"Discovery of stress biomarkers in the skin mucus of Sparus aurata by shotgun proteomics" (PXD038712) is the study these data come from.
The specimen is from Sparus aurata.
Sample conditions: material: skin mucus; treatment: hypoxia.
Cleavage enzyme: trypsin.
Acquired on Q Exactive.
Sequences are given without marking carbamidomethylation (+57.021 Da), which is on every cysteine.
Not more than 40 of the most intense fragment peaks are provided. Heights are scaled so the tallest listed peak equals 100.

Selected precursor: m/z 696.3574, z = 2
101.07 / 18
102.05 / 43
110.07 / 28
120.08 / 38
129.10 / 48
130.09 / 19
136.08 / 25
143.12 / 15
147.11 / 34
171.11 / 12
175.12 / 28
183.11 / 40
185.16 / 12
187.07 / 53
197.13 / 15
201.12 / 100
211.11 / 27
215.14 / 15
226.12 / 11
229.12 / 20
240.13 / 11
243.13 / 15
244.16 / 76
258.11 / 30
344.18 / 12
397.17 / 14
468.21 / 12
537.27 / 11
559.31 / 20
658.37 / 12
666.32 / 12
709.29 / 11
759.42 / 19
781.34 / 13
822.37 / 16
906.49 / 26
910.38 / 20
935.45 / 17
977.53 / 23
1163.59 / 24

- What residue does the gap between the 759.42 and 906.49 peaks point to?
  The observed gap, 147.07, agrees with the residue mass of phenylalanine (F), 147.07.

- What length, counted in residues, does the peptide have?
  It has 13 residues.

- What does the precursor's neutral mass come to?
  Applying (m/z − 1.00728) × 2 yields 1390.700 Da.

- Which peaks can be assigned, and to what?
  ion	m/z
a2	201.12
y2	244.16
internal GE	187.07
y1-H2O	129.10
a1	102.05
immonium F	120.08
y1	147.11
internal GEA	258.11
b2-H2O	211.11
y8	906.49
y11	1163.59
y9	977.53
b2	229.12
y5	559.31
y1-NH3	130.09
y7	759.42
b4-H2O	397.17
b5-H2O	468.21
y6	658.37

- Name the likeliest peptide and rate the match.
  #1 EVGEAFTVLSDPK, confident
Apparently also in the isolation window: QLSSSVTGLSNVEDEYAQR [z=3] - y1 175.12, y4 537.27, y5 666.32, y6 781.34, y7 910.38